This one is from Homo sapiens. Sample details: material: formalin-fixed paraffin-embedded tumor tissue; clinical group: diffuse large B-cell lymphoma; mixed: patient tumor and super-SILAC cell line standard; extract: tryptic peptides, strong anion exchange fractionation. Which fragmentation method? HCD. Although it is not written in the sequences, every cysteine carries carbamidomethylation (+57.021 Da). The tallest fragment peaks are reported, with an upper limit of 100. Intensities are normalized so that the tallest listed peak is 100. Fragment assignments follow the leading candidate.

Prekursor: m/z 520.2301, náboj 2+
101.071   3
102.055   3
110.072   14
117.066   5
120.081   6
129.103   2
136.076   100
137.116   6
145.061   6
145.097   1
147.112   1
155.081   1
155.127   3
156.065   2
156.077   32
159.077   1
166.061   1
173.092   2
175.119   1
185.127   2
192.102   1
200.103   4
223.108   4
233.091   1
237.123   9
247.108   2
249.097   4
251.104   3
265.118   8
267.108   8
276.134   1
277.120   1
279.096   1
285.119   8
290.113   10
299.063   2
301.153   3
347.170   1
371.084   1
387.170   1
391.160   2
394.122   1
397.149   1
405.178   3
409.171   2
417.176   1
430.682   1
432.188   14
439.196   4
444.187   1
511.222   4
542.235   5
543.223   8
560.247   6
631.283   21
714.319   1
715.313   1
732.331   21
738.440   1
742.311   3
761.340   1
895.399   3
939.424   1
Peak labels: 136.076: Imm-Y | 156.077: y1 | 732.331: y6 | 631.283: y5 | 110.072: Imm-H | 432.188: y3 | 290.113: b3-H2O | 237.123: int. YT-CO | 267.108: y2-H2O | 265.118: int. YT | 543.223: y4-NH3 | 285.119: y2 | 145.061: b2 | 560.247: y4 | 120.081: Imm-F | 117.066: a2 | 542.235: y4-H2O | 439.196: y7-H2O²⁺ | 223.108: int. SY-CO | 511.222: parent-H2O²⁺ | 200.103: int. AQ | 101.071: Imm-Q | 102.055: Imm-E | 251.104: int. SY | 301.153: int. TAQ | 405.178: int. QFE | 895.399: y7 | 247.108: int. YT-H2O | 173.092: int. TA | 391.160: b4-H2O | 409.171: b4 | 714.319: y6-H2O | 277.120: int. FE | 233.091: int. SY-H2O | 347.170: int. AQF | 276.134: int. QF | 155.081: int. TA-H2O | 145.097: int. TA-CO
Proposed sequence: GSYTAQFEH
How sure: secure, 99%
Not ruled out: n/a
Monoisotopic mass: 1038.4407 Da
Mass error: +4.8 ppm
Source protein: Methionine aminopeptidase 2 (METAP2, P50579)
Protein positions: 452-460
Species: Homo sapiens